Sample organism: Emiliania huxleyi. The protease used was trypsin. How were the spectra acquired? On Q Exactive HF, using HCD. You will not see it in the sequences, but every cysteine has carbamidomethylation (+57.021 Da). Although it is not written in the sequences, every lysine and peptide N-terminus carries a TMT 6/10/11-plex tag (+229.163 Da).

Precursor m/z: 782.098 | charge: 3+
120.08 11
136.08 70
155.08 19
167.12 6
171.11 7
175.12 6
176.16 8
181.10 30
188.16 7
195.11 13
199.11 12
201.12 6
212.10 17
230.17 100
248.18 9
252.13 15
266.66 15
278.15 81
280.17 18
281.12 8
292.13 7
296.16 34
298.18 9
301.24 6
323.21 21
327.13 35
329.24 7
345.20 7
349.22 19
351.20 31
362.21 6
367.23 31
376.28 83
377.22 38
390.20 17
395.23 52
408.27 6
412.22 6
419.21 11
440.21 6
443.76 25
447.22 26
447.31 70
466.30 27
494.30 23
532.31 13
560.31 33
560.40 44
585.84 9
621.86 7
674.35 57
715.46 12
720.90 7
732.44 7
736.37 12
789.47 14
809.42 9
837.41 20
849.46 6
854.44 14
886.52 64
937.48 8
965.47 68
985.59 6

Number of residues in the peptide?
18 residues long.

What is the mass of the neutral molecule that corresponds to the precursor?
A neutral mass of 2343.272 Da follows from (m/z − 1.00728) × 3.

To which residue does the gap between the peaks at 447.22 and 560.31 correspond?
They sit 113.09 apart, and that matches leucine or isoleucine (L/I) (residue mass 113.08).

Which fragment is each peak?
* 376.28 = y1+ +K
* 447.31 = y2+ +A
* 560.40 = y3+ +L
* 732.44 = y5+ +GD
* 789.47 = y6+ +G
* 886.52 = y7+ +P
* 443.76 = y7++
* 985.59 = y8+ +V
* 390.20 = b1+ +C
* 447.22 = b2+ +G
* 560.31 = b3+ +I
* 674.35 = b4+ +N
* 837.41 = b5+ +Y
* 965.47 = b6+ +Q
* 362.21 = a1+
* 532.31 = a3+
* 809.42 = a5+
* 937.48 = a6+
* 155.08 = internal PG
* 167.12 = internal PP-CO
* 171.11 = internal GI
* 181.10 = internal PT-H2O
* 195.11 = internal PP
* 199.11 = internal PT
* 201.12 = internal TV
* 212.10 = internal PGG
* 278.15 = internal PPT-H2O
* 280.17 = internal PTV-H2O
* 292.13 = internal YQ
* 296.16 = internal PPT
* 298.18 = internal PTV
* 327.13 = internal PGGD
* 395.23 = internal PPTV
* 440.21 = internal PGGDL
* 494.30 = internal PPTVV
* 136.08 = immonium Y
* 230.17 = tag ion

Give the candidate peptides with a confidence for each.
CGINYQPPTVVPGGDLAK [99%]

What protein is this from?
Tubulin alpha chain (EMIHUDRAFT_104197, R1DVB8), residues 380 to 397 (not unique: other genes encoding it, 8).

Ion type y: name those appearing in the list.
y1, y2, y3, y5, y6, y7 and y8.

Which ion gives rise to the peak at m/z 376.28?
Identity of m/z 376.28: y1+ - the last residue (K), charge 1+.

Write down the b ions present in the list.
b1, b2, b3, b4, b5 and b6.